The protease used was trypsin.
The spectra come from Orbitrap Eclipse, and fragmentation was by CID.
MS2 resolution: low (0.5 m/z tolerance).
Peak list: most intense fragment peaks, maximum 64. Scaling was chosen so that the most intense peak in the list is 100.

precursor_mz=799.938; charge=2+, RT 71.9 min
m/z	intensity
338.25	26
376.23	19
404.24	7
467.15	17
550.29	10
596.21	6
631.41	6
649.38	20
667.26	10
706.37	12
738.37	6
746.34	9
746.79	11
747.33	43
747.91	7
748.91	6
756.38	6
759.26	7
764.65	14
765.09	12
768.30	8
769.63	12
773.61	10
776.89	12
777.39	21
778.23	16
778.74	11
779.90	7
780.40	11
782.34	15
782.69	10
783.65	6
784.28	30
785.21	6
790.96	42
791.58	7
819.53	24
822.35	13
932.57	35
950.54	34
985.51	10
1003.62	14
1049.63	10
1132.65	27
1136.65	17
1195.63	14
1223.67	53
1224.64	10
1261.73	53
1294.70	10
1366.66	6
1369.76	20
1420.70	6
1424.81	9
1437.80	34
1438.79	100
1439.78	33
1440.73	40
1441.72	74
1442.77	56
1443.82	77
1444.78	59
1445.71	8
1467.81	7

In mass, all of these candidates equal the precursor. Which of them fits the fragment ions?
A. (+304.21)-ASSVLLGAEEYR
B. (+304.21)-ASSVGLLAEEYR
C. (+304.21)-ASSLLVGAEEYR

It is B, (+304.21)-ASSVGLLAEEYR. A count of matched b and y ions gives 16 for A, 19 for B and 15 for C.

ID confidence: confident
Labelled peaks:
m/z 338.25: y2
m/z 376.23: b1
m/z 467.15: y3
m/z 550.29: b3
m/z 596.21: y4
m/z 631.41: b4-H2O
m/z 649.38: b4
m/z 667.26: y5
m/z 706.37: b5
m/z 780.40: y6
m/z 790.96: p-H2O 2+
m/z 819.53: b6
m/z 932.57: b7
m/z 950.54: y8
m/z 1003.62: b8
m/z 1049.63: y9
m/z 1132.65: b9
m/z 1136.65: y10
m/z 1223.67: y11
m/z 1224.64: y11 M+1
m/z 1261.73: b10
m/z 1424.81: b11